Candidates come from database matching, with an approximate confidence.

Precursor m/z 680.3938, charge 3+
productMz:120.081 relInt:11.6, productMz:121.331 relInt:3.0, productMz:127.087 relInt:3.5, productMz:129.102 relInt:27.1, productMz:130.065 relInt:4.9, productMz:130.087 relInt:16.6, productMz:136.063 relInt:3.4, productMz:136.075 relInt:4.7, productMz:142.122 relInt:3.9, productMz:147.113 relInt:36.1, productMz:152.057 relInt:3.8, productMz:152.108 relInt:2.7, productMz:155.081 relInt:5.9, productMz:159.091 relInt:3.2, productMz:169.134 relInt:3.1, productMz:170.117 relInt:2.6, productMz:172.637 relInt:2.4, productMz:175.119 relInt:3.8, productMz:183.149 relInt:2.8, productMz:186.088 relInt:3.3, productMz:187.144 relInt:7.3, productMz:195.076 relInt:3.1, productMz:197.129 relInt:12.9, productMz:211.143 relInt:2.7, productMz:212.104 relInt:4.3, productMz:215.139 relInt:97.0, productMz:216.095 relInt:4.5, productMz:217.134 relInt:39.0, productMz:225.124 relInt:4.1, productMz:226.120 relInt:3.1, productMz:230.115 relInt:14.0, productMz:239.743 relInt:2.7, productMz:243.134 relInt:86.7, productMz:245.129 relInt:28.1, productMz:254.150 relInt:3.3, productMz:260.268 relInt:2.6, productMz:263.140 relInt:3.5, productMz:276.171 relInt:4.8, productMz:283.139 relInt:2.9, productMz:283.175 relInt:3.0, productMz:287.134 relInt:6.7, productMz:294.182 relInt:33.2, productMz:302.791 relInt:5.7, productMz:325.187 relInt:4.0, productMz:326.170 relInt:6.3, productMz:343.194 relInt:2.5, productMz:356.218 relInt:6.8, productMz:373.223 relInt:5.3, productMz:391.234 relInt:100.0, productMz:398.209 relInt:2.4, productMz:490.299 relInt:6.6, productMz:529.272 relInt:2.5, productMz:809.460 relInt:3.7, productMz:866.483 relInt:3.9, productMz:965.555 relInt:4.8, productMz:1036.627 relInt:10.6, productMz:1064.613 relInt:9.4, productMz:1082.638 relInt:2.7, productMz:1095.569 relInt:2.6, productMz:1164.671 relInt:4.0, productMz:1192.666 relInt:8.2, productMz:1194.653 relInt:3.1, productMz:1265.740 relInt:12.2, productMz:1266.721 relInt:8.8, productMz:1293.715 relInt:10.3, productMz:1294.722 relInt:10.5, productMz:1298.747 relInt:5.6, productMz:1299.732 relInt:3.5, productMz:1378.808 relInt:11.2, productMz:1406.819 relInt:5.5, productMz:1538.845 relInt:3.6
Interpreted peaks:
147.113,y1
294.182,y2
391.234,y3
490.299,y4
243.134,b2
356.218,b3
129.102,y1-H2O
130.087,y1-NH3
276.171,y2-H2O
373.223,y3-H2O
225.124,b2-H2O
215.139,a2
169.134,int VP-CO
183.149,int PI-CO
186.088,int QG
197.129,int VP
211.143,int PI
212.104,int TQ-H2O
217.134,int PF-CO
230.115,int TQ
245.129,int PF
287.134,int TQG
120.081,immonium F
Best match: IEITQGVNTARPIGVVPFK (90%)
Mods: none
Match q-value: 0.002
Source protein: Tol-Pal system protein TolB (tolB, B4ESS4)

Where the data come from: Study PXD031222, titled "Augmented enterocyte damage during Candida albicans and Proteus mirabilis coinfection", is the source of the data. Species listed for the study: Candida albicans and Proteus mirabilis HI4320. Recorded for this sample: strain: HI4320; medium: KBM cell culture medium; treatment: none (unconditioned medium); time: 5 h. The digest was prepared with trypsin. Recorded on Q Exactive HF.